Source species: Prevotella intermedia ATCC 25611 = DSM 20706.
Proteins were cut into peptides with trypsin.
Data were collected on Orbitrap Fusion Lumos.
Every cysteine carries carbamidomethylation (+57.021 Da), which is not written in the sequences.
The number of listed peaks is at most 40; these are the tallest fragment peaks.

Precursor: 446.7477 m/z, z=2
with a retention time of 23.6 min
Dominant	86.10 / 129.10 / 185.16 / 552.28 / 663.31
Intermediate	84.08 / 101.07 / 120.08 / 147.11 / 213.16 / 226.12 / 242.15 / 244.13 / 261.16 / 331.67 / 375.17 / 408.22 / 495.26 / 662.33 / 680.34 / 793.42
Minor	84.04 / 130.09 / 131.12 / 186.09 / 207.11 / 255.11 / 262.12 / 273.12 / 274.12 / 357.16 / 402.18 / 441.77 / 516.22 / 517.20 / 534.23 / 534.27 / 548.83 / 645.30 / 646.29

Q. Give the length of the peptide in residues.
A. A total of 8 residues.

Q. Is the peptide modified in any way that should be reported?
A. None.

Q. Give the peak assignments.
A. 147.11 y1 +K | 261.16 y2 +N | 408.22 y3 +F | 495.26 y4 +S | 552.28 y5 +G | 680.34 y6 +Q | 793.42 y7 +L | 213.16 b2 +VL | 129.10 y1-H2O | 130.09 y1-NH3 | 244.13 y2-NH3 | 534.27 y5-H2O | 662.33 y6-H2O | 663.31 y6-NH3 | 331.67 y6-H2O(2+) | 185.16 a2 | 186.09 internal QG | 242.15 internal LQ | 255.11 internal QGS-H2O | 262.12 internal FN | 273.12 internal QGS | 84.04 imm(Q-NH3) | 84.08 imm(K-NH3) | 86.10 imm(L/I) | 101.07 imm(Q) | 120.08 imm(F)

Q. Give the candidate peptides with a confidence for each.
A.
1) VLQGSFNK, 99%

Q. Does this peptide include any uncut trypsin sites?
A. No missed sites.